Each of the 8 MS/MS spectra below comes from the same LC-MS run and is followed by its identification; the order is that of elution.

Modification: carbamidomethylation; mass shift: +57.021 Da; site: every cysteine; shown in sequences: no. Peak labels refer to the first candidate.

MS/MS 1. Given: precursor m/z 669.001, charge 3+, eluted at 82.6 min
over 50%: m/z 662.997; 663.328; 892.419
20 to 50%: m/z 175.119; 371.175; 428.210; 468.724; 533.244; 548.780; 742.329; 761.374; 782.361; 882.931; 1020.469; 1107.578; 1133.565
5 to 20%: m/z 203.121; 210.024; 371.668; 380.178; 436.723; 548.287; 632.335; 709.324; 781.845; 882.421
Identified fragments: {"175.119": "y1", "632.335": "y5", "761.374": "y6", "892.419": "y7", "1020.469": "y8", "1133.565": "y9", "882.421": "y14(2+)", "380.178": "b6(2+)", "436.723": "b7(2+)", "742.329": "b6-17", "371.175": "b6-18(2+)", "371.668": "b6-17(2+)", "428.210": "b7-17(2+)", "548.287": "b9-18(2+)", "548.780": "b9-17(2+)", "662.997": "parent-18(3+)", "663.328": "parent-17(3+)", "882.931": "y14(2+) M+1"}
Suggested sequence: QLHNEHILQMEEEAKR
Confidence in the match: 0.99
Other contenders: none found
Modified residues: none
Theoretical neutral mass: 2003.9847 Da
Explained intensity: 79%
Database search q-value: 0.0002
Measured neutral mass: 2003.981 Da

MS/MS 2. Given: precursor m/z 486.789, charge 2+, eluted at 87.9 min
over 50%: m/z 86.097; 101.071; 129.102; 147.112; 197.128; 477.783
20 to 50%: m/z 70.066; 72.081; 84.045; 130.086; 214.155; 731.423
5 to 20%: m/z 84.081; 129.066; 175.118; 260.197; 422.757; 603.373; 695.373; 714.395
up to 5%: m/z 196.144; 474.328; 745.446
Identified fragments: {"147.112": "y1", "260.197": "y2", "474.328": "y4", "603.373": "y5", "731.423": "y6", "422.757": "y7(2+)", "129.102": "y1-18", "130.086": "y1-17", "714.395": "y6-17", "695.373": "b6-18", "101.071": "a1", "214.155": "a2", "477.783": "parent-18(2+)", "84.045": "E-18 immonium", "84.081": "K-17 immonium", "86.097": "L/I immonium"}
Suggested sequence: QIQETLIK
Confidence in the match: 0.99
Other contenders: none found
Modified residues: none
Theoretical neutral mass: 971.5651 Da
Explained intensity: 71%
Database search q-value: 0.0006
Measured neutral mass: 971.563 Da

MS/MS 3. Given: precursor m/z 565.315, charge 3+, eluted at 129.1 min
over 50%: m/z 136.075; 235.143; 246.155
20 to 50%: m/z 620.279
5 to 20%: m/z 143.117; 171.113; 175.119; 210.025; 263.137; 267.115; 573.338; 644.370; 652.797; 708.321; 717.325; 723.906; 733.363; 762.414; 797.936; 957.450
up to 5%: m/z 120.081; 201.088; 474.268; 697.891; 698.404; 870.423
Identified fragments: {"175.119": "y1", "246.155": "y2", "474.268": "y4", "573.338": "y5", "644.370": "y6", "697.891": "y13(2+)", "762.414": "y14(2+)", "797.936": "y15(2+)", "171.113": "b2", "143.117": "a2"}
Suggested sequence: VAEARLPNAQAVLDAR
Confidence in the match: 0.99
Other contenders: none found
Modified residues: none
Theoretical neutral mass: 1692.9271 Da
Explained intensity: 38%
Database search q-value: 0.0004
Measured neutral mass: 1692.923 Da

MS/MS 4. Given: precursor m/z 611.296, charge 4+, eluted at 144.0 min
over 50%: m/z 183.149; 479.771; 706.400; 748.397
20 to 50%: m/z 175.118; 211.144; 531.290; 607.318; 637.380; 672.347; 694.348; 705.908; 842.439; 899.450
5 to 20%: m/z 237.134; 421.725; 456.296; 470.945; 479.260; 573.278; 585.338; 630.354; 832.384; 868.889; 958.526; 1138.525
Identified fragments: {"175.118": "y1", "531.290": "y4", "694.348": "y5", "1138.525": "y9", "868.889": "y14(2+)", "237.134": "b2", "479.260": "b4", "607.318": "b5"}
Suggested sequence: HVEIQVFADQHGNCLYLNER
Confidence in the match: 0.90
Other contenders: none found
Modified residues: only the fixed ones
Theoretical neutral mass: 2441.1546 Da
Explained intensity: 22%
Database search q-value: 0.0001
Measured neutral mass: 2441.155 Da
Likely also present: RGEMVVCVGPDGVEVAR/3 at m/z 610.64, with b5 573.278, y6 630.354, b6 672.347, y8 842.439, y9 899.450

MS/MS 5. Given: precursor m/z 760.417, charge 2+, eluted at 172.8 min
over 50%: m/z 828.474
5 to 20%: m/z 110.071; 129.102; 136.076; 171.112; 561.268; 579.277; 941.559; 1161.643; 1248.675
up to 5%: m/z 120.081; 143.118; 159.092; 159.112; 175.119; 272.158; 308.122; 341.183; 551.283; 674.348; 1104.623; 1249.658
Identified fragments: {"175.119": "y1", "828.474": "y8", "941.559": "y9", "1104.623": "y10", "1161.643": "y11", "1248.675": "y12", "171.112": "b2", "272.158": "b3", "579.277": "b6", "341.183": "b4-18", "561.268": "b6-18", "674.348": "b7-18", "143.118": "a2", "551.283": "a6", "308.122": "int. SGY", "136.076": "Y immonium"}
Suggested sequence: GLTSGYIPMGGVIVR
Confidence in the match: 0.99
Other contenders: none found
Modified residues: none
Theoretical neutral mass: 1518.8228 Da
Explained intensity: 87%
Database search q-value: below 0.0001
Measured neutral mass: 1518.819 Da

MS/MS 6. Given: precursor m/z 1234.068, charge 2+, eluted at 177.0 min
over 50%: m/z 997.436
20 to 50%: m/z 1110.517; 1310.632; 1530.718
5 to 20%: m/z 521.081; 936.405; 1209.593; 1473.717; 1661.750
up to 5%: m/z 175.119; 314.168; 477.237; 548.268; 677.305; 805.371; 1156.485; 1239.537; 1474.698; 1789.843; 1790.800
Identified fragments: {"175.119": "y1", "997.436": "y8", "1110.517": "y9", "1209.593": "y10", "1310.632": "y11", "1473.717": "y12", "1530.718": "y13", "1661.750": "y14", "1789.843": "y15", "314.168": "b3", "477.237": "b4", "548.268": "b5", "677.305": "b6", "805.371": "b7", "936.405": "b8", "1156.485": "b10", "1239.537": "b11-18"}
Suggested sequence: ALEYAEQMGYTVIPSCSYVER as its M+1 isotope
Confidence in the match: 0.90
Other contenders: none found
Modified residues: only the fixed ones
Theoretical neutral mass: 2465.1243 Da
Explained intensity: 95%
Measured neutral mass: 2466.121 Da (M+1 peak)

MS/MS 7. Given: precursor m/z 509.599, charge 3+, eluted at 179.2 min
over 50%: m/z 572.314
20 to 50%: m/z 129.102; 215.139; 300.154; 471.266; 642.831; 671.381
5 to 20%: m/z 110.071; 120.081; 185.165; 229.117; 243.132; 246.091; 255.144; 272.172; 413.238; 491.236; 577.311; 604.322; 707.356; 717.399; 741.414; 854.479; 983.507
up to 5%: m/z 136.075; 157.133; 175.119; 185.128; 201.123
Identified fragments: {"175.119": "y1", "491.236": "y4", "604.322": "y5", "717.399": "y6", "854.479": "y7", "983.507": "y8", "577.311": "y10(2+)", "642.831": "y11(2+)", "707.356": "y12(2+)", "243.132": "b2", "215.139": "a2", "110.071": "H immonium"}
Suggested sequence: IEMGIEHLLGMQR
Confidence in the match: 0.99
Other contenders: none found
Modified residues: none
Theoretical neutral mass: 1525.7745 Da
Explained intensity: 37%
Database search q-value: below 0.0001
Measured neutral mass: 1525.775 Da
Likely also present: LDAIITNLVTAQPR/3 at m/z 508.96, with b2 229.117, y2 272.172, b3 300.154, b4 413.238, y4 471.266, y5 572.314, y6 671.381, b7 741.414

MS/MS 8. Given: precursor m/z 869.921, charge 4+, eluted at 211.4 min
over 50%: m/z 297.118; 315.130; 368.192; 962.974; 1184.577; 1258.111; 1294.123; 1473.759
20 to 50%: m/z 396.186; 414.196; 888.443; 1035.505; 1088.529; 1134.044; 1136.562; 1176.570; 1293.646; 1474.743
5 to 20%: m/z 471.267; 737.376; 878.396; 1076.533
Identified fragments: {"962.974": "y15(2+)", "1076.533": "y17(2+)", "1134.044": "y18(2+)", "1184.577": "y19(2+)", "1258.111": "y20(2+)", "1293.646": "y21(2+)", "315.130": "b3", "414.196": "b4", "297.118": "b3-18", "396.186": "b4-18"}
Suggested sequence: EANVVGGTYAFTDNLSTSLYYSKVEDYWRK
Confidence in the match: 0.90
Other contenders: none found
Modified residues: none
Theoretical neutral mass: 3475.6572 Da
Explained intensity: 54%
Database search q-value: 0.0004
Measured neutral mass: 3475.655 Da

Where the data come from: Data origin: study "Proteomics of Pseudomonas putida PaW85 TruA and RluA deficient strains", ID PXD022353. The sample material stems from Pseudomonas putida KT2440. Sample details: strain: PaW85 (KT2440 isogenic); material: whole cells; genotype: truA deletion; medium: M9 glucose + casamino acids; time: mid-log phase. The digest was prepared with trypsin. Mass spectrometer used: LTQ Orbitrap XL.